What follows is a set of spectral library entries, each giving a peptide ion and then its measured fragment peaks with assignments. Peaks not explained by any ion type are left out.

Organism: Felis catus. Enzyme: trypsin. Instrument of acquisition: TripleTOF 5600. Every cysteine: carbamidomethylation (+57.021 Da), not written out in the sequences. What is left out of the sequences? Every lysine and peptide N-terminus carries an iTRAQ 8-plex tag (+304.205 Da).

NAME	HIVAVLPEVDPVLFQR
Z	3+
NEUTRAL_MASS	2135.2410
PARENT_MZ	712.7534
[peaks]
mz: 110.073, int: 73 (H immonium)
mz: 169.133, int: 50 (PV-CO internal)
mz: 175.118, int: 103 (y1)
mz: 197.129, int: 72 (PV internal)
mz: 199.106, int: 103 (PE-CO internal)
mz: 227.104, int: 137 (PE internal)
mz: 326.170, int: 50 (PEV internal)
mz: 414.278, int: 70 (a1)
mz: 441.196, int: 81 (PEVD internal)
mz: 442.271, int: 466 (b1)
mz: 555.353, int: 284 (b2)
mz: 563.336, int: 60 (y4)
mz: 654.425, int: 64 (b3)
mz: 725.462, int: 480 (b4)
mz: 759.453, int: 999 (y6)
mz: 824.527, int: 46 (b5)
mz: 874.471, int: 56 (y7)
mz: 973.542, int: 45 (y8)
mz: 1199.650, int: 135 (y10)
Est. probability: 0.99

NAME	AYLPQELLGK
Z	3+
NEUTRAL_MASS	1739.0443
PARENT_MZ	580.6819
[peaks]
mz: 305.212, int: 324 (whole tag)
mz: 355.160, int: 288 (PQE internal)
mz: 376.246, int: 679 (b1)
mz: 451.315, int: 604 (y1)
mz: 508.336, int: 406 (y2)
mz: 511.313, int: 198 (a2)
mz: 539.314, int: 504 (b2)
mz: 621.420, int: 192 (y3)
mz: 652.388, int: 999 (b3)
Est. probability: 0.99